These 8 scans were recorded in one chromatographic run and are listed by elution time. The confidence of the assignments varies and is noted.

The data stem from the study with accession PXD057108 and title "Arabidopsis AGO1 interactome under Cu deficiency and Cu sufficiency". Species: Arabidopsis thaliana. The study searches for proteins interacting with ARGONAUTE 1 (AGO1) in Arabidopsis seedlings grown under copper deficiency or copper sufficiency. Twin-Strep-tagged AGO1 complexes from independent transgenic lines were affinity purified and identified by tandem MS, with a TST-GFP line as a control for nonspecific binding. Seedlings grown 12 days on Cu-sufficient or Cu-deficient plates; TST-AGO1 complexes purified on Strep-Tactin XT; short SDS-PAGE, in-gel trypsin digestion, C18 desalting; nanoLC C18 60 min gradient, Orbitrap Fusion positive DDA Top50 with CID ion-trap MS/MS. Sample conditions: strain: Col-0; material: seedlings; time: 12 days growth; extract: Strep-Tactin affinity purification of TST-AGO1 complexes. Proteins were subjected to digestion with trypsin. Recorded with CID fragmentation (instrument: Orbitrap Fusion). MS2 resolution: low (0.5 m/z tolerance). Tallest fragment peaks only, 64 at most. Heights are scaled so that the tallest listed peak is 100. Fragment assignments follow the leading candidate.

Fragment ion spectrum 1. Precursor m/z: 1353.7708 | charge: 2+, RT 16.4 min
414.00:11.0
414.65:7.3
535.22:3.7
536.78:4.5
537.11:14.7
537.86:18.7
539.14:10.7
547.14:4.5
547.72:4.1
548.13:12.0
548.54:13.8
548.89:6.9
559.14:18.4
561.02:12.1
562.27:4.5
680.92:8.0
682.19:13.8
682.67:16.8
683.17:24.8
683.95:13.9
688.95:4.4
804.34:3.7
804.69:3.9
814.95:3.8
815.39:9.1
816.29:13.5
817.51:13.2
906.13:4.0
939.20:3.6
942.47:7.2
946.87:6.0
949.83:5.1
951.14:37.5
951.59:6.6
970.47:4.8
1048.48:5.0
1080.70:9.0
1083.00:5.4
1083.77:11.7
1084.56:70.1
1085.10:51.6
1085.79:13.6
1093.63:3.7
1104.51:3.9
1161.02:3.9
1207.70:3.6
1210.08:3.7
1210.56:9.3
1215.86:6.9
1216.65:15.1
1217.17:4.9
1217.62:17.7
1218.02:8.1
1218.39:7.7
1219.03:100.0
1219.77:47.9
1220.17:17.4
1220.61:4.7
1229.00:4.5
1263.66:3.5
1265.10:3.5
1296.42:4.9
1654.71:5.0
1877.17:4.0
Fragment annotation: none made
Putative peptide: no confident match
Measured neutral mass: 2705.527 Da

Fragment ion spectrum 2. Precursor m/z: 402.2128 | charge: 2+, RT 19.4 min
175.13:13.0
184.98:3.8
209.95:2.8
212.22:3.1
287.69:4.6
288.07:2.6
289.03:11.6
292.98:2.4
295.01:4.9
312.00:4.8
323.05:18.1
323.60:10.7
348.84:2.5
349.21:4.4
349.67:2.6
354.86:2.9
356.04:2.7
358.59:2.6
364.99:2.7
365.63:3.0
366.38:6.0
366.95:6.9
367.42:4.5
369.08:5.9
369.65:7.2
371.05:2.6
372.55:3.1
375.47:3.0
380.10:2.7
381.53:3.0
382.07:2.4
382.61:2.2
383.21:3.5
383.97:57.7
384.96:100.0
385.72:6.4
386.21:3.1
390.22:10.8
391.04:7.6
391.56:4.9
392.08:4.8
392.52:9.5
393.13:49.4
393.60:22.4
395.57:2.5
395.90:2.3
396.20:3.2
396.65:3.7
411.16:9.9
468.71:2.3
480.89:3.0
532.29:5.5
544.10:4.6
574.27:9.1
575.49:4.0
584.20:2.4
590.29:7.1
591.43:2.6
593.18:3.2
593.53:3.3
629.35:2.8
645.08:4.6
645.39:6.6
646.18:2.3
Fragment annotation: none made
Putative peptide: unidentified
Measured neutral mass: 802.411 Da

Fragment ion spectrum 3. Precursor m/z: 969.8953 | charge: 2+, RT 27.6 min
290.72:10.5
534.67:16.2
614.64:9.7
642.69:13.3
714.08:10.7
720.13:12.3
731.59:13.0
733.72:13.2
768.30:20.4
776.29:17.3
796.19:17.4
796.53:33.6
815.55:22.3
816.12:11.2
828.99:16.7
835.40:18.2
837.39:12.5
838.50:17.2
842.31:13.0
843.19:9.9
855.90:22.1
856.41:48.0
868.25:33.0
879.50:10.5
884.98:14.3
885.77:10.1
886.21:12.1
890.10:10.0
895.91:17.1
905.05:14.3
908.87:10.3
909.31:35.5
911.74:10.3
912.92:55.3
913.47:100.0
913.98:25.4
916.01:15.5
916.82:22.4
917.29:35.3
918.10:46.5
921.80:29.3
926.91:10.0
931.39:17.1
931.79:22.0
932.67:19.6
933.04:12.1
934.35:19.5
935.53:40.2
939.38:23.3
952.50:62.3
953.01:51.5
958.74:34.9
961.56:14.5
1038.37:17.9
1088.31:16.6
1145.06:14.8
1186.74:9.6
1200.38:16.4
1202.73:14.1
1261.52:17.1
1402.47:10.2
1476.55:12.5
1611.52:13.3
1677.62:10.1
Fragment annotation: none made
Putative peptide: no confident match
Measured neutral mass: 1937.776 Da

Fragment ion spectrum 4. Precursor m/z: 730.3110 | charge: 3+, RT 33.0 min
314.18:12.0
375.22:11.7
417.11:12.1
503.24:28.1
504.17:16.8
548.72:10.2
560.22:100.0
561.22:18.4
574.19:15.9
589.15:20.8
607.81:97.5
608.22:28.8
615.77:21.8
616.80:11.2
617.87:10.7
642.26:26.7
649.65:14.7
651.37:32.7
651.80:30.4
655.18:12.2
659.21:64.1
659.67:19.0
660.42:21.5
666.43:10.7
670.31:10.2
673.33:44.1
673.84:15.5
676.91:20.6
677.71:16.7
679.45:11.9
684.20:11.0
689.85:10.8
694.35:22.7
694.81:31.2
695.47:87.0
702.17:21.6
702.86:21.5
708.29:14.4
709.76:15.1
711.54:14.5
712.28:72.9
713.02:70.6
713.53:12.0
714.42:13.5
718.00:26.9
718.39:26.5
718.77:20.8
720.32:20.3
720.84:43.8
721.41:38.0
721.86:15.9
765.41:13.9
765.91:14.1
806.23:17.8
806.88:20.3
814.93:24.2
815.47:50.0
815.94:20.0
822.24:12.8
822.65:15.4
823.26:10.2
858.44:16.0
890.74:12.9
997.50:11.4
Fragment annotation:
  765.41 y7
  720.84 y13^2+
  713.02 b13^2+
  814.93 b15^2+
  858.44 b16^2+
  314.18 b3-18
Putative peptide: SDETSDDEDELTSFGSMPVK
Match probability: 60%
Measured neutral mass: 2187.911 Da

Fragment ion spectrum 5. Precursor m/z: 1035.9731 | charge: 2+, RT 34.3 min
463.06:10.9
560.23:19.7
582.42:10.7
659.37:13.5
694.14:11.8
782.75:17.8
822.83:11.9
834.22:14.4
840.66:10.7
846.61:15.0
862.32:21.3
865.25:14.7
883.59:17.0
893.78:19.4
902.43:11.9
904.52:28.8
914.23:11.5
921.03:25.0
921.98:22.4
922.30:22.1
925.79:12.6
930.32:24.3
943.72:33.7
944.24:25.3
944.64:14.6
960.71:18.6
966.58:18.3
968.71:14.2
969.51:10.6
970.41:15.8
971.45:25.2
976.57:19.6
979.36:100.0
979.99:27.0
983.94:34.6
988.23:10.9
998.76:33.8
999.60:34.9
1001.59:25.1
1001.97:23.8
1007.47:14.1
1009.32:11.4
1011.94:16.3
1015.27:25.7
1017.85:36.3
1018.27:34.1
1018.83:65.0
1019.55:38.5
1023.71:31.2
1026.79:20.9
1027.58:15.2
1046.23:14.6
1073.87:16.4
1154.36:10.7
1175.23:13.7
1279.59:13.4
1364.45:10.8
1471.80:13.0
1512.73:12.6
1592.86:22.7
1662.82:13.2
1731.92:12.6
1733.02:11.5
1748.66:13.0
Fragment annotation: none made
Putative peptide: unassigned
Measured neutral mass: 2069.932 Da

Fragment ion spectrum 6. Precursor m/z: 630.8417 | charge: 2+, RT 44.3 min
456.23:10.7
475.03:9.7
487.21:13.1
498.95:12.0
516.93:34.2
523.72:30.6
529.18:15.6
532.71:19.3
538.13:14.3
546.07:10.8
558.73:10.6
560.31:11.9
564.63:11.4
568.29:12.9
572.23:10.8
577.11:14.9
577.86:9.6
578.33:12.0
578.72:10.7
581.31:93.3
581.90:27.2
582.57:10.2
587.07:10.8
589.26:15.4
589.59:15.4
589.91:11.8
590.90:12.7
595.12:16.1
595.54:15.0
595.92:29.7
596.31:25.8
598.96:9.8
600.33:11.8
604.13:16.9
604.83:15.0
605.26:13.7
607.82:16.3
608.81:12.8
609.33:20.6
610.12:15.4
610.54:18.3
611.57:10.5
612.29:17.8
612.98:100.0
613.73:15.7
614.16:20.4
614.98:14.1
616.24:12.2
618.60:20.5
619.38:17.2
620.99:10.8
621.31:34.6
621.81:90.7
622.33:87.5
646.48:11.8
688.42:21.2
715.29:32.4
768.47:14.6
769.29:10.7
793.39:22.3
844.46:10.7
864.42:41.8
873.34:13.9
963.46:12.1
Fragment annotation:
  646.48 y6
  793.39 y7
  864.42 y8
  963.46 y9
  581.31 y11^2+
  621.81 parent-18^2+
Putative peptide: VPTVAFHFTGGK
Match probability: 80%
Measured neutral mass: 1259.669 Da

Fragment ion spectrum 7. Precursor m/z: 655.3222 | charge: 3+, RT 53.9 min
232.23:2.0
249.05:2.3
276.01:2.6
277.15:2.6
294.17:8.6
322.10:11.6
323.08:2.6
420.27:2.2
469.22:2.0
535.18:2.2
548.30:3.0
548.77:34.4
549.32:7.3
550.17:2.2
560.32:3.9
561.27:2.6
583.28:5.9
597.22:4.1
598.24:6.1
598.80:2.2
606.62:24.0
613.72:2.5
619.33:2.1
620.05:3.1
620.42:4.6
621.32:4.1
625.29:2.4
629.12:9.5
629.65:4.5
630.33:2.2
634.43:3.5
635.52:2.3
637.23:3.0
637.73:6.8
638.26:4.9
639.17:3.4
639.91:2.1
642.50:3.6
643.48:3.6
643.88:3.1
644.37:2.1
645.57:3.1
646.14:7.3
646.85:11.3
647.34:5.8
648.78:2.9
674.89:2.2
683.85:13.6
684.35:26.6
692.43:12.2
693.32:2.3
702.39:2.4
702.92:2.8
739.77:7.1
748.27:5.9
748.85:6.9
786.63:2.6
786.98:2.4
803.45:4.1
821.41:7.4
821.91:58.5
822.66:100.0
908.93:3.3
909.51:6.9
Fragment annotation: none made
Putative peptide: none found
Measured neutral mass: 1962.945 Da

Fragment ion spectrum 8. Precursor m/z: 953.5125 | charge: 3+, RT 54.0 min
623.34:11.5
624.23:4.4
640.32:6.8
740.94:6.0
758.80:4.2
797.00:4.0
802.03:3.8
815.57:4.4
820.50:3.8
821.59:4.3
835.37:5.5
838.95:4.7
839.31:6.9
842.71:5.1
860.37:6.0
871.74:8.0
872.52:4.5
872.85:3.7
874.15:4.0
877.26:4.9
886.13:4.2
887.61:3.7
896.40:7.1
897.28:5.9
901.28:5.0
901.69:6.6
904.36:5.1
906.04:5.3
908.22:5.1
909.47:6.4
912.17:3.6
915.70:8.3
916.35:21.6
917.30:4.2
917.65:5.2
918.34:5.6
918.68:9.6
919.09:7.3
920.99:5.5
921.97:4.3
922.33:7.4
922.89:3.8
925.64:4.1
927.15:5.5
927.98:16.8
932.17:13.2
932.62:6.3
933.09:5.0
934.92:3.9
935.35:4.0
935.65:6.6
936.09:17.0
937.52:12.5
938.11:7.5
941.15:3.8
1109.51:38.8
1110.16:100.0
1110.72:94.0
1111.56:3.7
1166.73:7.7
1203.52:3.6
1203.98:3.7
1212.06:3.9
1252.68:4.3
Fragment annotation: none made
Putative peptide: unassigned
Measured neutral mass: 2857.516 Da